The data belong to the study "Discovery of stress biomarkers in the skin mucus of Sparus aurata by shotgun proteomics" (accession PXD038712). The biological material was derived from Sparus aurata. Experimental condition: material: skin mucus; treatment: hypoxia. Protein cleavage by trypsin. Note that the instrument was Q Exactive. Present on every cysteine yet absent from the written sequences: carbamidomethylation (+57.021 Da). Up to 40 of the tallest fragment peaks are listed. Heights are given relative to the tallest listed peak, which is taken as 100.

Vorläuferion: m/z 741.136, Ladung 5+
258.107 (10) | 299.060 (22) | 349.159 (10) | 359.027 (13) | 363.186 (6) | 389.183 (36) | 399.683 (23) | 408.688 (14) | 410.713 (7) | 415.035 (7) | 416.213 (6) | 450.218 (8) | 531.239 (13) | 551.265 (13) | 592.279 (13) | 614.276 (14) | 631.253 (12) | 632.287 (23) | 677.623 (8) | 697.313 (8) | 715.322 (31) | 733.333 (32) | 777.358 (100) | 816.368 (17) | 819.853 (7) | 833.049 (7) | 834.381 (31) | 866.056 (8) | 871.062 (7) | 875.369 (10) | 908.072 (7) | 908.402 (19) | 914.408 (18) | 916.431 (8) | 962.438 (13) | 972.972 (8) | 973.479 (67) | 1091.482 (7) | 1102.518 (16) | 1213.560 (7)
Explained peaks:
363.186 y3 +TDK
450.218 y4 +S
551.265 y5 +T
777.358 y7 +PE
389.183 y7(2+)
973.479 y9 +PV
1102.518 y10 +E
916.431 y16(2+)
972.972 y17(2+) +I
833.049 y22(3+)
871.062 y23(3+) +N
416.213 b4
531.239 b5 +D
632.287 b6 +T
733.333 b7 +T
834.381 b8 +T
962.438 b9 +Q
1091.482 b10 +E
1213.560 y11-NH3
614.276 b6-H2O
715.322 b7-H2O
816.368 b8-H2O
408.688 b8-H2O(2+)
258.107 int QE
631.253 int PETSTD
First choice: KGTEDTTTQENNEDGHIEETNKQEPVPETSTDK
Confidence in the match: secure, 99%
Chemical formula: C149H237N43O67
Theoretical neutral mass: 3700.6460 Da
Matched intensity: 74%
Bonds covered: 16 of 32
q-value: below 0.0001
From protein: Neurobeachin (LRBA, A0A671U652)
Neutral mass: 3700.644 Da
Order not shown by the fragments: K1-E4, N12-H16, E18-Q23, P25-V26, P27-E28, T31-K33